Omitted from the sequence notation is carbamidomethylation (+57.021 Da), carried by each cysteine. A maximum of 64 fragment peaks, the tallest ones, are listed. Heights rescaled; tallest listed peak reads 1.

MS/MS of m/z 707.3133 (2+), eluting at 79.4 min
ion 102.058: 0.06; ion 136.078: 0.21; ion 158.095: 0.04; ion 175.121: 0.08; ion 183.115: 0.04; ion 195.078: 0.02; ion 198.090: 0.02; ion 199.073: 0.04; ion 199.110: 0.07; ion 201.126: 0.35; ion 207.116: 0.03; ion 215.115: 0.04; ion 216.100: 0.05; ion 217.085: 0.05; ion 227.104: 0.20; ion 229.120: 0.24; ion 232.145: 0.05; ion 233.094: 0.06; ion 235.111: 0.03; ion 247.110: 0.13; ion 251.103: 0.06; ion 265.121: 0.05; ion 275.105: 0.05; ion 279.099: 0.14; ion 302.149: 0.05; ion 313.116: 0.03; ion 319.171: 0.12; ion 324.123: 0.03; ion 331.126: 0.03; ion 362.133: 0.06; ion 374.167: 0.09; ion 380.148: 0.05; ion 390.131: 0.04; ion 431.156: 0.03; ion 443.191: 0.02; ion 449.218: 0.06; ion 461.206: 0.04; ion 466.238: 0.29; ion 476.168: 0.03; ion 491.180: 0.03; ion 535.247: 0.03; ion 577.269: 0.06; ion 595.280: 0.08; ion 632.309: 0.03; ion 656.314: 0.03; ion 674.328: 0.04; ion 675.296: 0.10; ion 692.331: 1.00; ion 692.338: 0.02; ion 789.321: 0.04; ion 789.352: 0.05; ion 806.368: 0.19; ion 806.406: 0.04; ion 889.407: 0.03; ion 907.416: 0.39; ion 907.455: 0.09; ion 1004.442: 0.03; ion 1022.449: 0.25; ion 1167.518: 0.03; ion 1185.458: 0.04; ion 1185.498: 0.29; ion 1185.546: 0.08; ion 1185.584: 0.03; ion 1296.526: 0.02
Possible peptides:
1. VEYDTNPEFSGR [very high]
Calculated mass: 1412.6208 Da; Mass error: -6.2 ppm; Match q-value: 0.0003; Precursor neutral mass: 1412.612 Da; Order not shown by the fragments: V1-E2, S10-G11
Identified fragments: 136.08 -> imm. Y, 158.10 -> y_1-NH3, 175.12 -> y_1, 201.13 -> a_2, 215.12 -> y_2-NH3, 227.10 -> internal-PE, 229.12 -> b_2, 302.15 -> y_3-NH3, 319.17 -> y_3, 331.13 -> internal-DTN, 374.17 -> b_3-H2O, 449.22 -> y_4-NH3, 466.24 -> y_4, 577.27 -> y_5-H2O, 595.28 -> y_5, 674.33 -> y_6-H2O, 675.30 -> y_6-NH3, 692.34 -> y_6, 789.35 -> y_7-NH3, 806.37 -> y_7, 889.41 -> y_8-H2O, 907.42 -> y_8, 1004.44 -> y_9-H2O, 1022.45 -> y_9, 1167.52 -> y_10-H2O, 1185.50 -> y_10, 1296.53 -> y_11-H2O

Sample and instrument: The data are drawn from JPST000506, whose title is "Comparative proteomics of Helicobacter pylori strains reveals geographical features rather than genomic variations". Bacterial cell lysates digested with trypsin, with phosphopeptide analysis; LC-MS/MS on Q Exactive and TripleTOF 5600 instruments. The sample: organism: Helicobacter pylori. Digestion was done with trypsin.